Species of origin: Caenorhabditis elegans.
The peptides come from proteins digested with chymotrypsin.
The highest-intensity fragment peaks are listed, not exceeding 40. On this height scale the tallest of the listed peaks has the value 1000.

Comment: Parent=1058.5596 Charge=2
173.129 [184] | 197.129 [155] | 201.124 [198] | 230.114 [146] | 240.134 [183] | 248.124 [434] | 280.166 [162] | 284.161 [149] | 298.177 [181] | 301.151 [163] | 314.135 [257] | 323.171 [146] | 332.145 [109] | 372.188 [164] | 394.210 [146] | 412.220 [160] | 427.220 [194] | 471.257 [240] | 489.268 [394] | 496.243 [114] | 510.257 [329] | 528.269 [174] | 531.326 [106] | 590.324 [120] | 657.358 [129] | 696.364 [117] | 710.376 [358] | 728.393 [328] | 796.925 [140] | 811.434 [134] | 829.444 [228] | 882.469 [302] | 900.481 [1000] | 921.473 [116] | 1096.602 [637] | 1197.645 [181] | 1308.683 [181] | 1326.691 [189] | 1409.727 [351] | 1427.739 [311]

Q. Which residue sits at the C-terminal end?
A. Q, glutamine.

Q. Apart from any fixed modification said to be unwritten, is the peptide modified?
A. No.

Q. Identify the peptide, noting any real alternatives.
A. KTSTAPAATAPVTETVTVAATQ (95%)

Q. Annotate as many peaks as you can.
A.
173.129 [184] int(VT-CO) | 197.129 [155] int(PV) | 201.124 [198] int(VT) | 230.114 [146] y2-H2O | 240.134 [183] int(APA) | 248.124 [434] y2 | 280.166 [162] int(PVT-H2O) | 284.161 [149] ? | 298.177 [181] int(PVT) | 301.151 [163] y3-H2O | 314.135 [257] int(TET-H2O) | 323.171 [146] ? | 332.145 [109] int(TET) | 372.188 [164] y4-H2O | 394.210 [146] ? | 412.220 [160] int(PAATA) | 427.220 [194] int(PVTE) | 471.257 [240] b5-H2O | 489.268 [394] b5 | 496.243 [114] ? | 510.257 [329] ? | 528.269 [174] int(PVTET) | 531.326 [106] ? | 590.324 [120] ? | 657.358 [129] b7 | 696.364 [117] ? | 710.376 [358] ? | 728.393 [328] b8 | 796.925 [140] ? | 811.434 [134] b9-H2O | 829.444 [228] b9 | 882.469 [302] b10-H2O | 900.481 [1000] b10 | 921.473 [116] ? | 1096.602 [637] b12 | 1197.645 [181] b13 | 1308.683 [181] b14-H2O | 1326.691 [189] b14 | 1409.727 [351] b15-H2O | 1427.739 [311] b15

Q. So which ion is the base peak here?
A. m/z 900.481 = b10; the first 10 residues (KTSTAPAATA), charge 1+.